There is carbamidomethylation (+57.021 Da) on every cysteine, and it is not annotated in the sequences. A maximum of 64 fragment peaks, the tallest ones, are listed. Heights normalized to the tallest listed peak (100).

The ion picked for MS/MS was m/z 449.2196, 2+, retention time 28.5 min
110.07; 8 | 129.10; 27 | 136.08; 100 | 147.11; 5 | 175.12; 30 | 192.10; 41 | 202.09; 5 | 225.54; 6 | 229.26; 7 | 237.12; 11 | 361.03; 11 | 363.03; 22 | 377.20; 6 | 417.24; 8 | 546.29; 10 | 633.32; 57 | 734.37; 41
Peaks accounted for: 175.12: y1+ +R, 417.24: y3+ +LE, 546.29: y4+ +E, 633.32: y5+ +S, 734.37: y6+ +T, 237.12: a2+, 136.08: Y immonium
Candidate: YTSELER
Reliability: high
Modifications: none | Calculated monoisotopic mass: 896.4240 Da | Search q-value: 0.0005 | Measured neutral mass: 896.425 Da

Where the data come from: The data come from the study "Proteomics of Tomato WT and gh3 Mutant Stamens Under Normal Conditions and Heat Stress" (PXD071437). The sample was prepared from Solanum lycopersicum. Peptides were generated by digestion with trypsin. MS/MS acquired on Q Exactive.